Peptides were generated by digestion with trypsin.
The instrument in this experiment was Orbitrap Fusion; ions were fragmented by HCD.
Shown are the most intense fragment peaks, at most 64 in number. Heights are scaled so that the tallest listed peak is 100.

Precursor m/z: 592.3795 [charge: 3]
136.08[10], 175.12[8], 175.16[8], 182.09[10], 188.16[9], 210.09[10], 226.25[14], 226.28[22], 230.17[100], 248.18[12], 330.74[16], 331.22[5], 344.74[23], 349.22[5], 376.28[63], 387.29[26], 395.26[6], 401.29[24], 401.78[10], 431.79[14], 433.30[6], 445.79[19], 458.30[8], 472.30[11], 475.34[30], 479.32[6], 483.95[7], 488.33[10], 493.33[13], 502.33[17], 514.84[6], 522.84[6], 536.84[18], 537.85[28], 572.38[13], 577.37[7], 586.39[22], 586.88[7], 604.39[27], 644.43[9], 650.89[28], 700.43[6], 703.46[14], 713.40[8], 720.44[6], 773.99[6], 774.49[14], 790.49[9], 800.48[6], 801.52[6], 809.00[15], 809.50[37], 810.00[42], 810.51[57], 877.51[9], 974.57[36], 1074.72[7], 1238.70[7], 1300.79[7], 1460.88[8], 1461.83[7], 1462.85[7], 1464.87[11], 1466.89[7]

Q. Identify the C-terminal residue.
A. K, that is, lysine.

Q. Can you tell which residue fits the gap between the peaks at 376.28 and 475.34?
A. The step is 99.06; valine (V) has residue mass 99.07 and matches it.

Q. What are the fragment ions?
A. cleaved tag (230.17), b1 (331.22), b2^2 (344.74), y1 (376.28), b3^2 (401.29), y2 (475.34), b5^2 (493.33), b6^2 (536.84), b7-H2O^2 (577.37), b7^2 (586.39), y3 (604.39), b8^2 (650.89), b9^2 (700.43), y4 (703.46), y5 (790.49), y6 (877.51), y7 (974.57), b8 (1300.79)

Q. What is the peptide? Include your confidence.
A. [+229.1629]-TK[+229.1629]LPSSVEVK[+229.1629]
Conf.: very strong, 99%
Alternative assignments: nothing close

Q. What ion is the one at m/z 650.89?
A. The peak at m/z 650.89 is b8^2: the first 8 residues (TKLPSSVE), charge 2+.